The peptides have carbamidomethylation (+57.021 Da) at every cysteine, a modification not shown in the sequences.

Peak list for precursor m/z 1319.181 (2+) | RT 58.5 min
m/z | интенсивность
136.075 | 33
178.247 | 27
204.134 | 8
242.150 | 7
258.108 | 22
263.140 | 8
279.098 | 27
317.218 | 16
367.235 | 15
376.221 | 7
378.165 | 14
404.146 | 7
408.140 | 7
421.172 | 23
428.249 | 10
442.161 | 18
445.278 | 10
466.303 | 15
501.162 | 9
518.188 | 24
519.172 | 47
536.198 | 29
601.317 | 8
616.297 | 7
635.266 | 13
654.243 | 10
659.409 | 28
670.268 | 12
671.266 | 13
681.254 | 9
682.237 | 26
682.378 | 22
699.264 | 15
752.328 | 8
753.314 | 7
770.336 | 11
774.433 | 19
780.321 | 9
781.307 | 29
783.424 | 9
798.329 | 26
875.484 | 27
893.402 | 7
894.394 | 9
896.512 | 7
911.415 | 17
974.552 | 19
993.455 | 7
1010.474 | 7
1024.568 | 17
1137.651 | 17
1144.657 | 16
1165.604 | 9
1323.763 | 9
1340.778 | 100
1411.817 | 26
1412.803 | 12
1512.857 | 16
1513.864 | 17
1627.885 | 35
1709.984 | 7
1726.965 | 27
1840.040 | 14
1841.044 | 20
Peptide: QEYDYVLVDTAPVGLVTDTLQIGK
Estimated confidence: almost certain
Could also be: none
PTMs: none | Formula: C119H189N27O40 | Share of listed intensity explained: 82% | Bonds covered: 18 of 23 | Measured neutral mass: 2636.347 Da
What each peak is:
* 204.134 = y2
* 317.218 = y3
* 445.278 = y4
* 659.409 = y6
* 774.433 = y7
* 875.484 = y8
* 974.552 = y9
* 1144.657 = y11
* 1340.778 = y13
* 1411.817 = y14
* 1512.857 = y15
* 1627.885 = y16
* 1726.965 = y17
* 1840.040 = y18
* 258.108 = b2
* 421.172 = b3
* 536.198 = b4
* 699.264 = b5
* 798.329 = b6
* 911.415 = b7
* 1010.474 = b8
* 428.249 = y4-NH3
* 1323.763 = y13-NH3
* 404.146 = b3-NH3
* 518.188 = b4-H2O
* 519.172 = b4-NH3
* 681.254 = b5-H2O
* 682.237 = b5-NH3
* 780.321 = b6-H2O
* 781.307 = b6-NH3
* 893.402 = b7-H2O
* 894.394 = b7-NH3
* 993.455 = b8-NH3
* 671.266 = a5
* 770.336 = a6
* 242.150 = internal-LQ
* 263.140 = internal-YV
* 279.098 = internal-YD
* 367.235 = internal-PVGL
* 376.221 = internal-YVL
* 378.165 = internal-DYV
* 408.140 = internal-EYD
* 442.161 = internal-YDY
* 466.303 = internal-PVGLV
* 136.075 = imm. Y
* 1513.864 = y15 isotope
* 1841.044 = y18 isotope

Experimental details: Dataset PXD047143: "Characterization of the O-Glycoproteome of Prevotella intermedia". This sample is of Prevotella intermedia ATCC 25611 = DSM 20706 origin. Sample details: strain: ATCC 25611. Protein cleavage by trypsin. MS/MS acquired on Orbitrap Fusion Lumos.